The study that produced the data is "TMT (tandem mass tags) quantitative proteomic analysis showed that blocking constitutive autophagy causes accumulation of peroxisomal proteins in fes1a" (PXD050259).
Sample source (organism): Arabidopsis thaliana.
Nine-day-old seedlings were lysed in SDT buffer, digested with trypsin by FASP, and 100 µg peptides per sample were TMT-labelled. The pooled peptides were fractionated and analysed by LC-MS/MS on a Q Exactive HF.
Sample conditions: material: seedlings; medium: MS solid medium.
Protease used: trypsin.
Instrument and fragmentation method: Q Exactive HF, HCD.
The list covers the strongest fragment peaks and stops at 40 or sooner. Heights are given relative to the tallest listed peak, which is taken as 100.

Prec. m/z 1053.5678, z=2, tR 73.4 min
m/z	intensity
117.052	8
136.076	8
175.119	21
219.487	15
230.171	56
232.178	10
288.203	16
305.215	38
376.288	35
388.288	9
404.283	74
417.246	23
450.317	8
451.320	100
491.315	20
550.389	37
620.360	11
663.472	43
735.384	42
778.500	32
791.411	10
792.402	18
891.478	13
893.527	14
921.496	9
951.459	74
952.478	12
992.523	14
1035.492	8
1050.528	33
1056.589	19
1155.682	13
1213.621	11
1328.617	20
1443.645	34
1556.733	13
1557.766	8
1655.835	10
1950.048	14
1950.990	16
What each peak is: 451.32 is y1 +K(tmtpro) | 550.39 is y2 +V | 663.47 is y3 +L | 778.50 is y4 +D | 893.53 is y5 +D | 1056.59 is y6 +Y | 404.28 is b1 +(tmtpro)-V | 491.32 is b2 +S | 620.36 is b3 +E | 735.38 is b4 +D | 951.46 is b6 +TD | 1050.53 is b7 +V | 1328.62 is b9 +YD | 1443.65 is b10 +D | 1556.73 is b11 +L | 376.29 is a1 | 136.08 is immonium Y | 305.22 is whole tag
Sequence: (tmtpro)-VSEDTDVYDDLVK(tmtpro) 90%
Mods: a TMTpro tag on the N-terminus and a TMTpro tag on K13 | Elemental formula: C80[13C]14H150N16[15N]4O33 | Mass error: +8.8 ppm | Bonds covered: 11 of 12